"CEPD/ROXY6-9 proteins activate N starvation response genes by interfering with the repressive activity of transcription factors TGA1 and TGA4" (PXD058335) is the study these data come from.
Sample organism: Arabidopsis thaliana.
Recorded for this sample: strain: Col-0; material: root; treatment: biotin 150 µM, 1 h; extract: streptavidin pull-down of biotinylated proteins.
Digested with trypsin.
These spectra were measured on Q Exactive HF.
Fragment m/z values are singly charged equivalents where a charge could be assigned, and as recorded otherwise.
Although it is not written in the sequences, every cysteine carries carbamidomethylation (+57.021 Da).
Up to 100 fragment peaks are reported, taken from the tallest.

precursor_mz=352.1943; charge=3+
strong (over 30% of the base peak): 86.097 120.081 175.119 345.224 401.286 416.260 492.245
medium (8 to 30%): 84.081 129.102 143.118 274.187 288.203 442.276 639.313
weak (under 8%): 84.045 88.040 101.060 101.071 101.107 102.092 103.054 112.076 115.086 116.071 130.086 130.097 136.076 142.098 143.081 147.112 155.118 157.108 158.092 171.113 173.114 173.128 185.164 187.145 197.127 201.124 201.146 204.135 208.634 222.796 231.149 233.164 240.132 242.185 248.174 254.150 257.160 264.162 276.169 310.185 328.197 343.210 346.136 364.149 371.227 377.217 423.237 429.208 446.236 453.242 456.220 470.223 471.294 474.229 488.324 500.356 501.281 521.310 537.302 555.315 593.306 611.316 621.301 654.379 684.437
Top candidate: KFTDFAAVR
P(correct): 99%
Lower-ranked matches: -
Elemental formula: C49H75N13O13
Precursor mass error: +0.3 ppm
Share of listed intensity explained: 65%
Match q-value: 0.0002
Precursor neutral mass: 1053.561 Da
Residues the ladder does not order: K1-F2
Annotated peaks: immonium K-17 = 84.081 | immonium D = 88.040 | a1 = 101.107 | AA-28 internal = 115.086 | immonium F = 120.081 | AA internal = 143.081 | AV-28 internal = 143.118 | y1-18 = 157.108 | y1-17 = 158.092 | AV internal = 171.113 | y3^2 = 173.114 | y1 = 175.119 | y4^2 = 208.634 | a2 = 248.174 | y2-17 = 257.160 | y2 = 274.187 | b2 = 276.169 | y3-17 = 328.197 | y3 = 345.224 | FTD internal = 364.149 | b3 = 377.217 | y4 = 416.260 | b4-18 = 474.229 | b4 = 492.245 | a5 = 611.316 | b5-18 = 621.301 | b5 = 639.313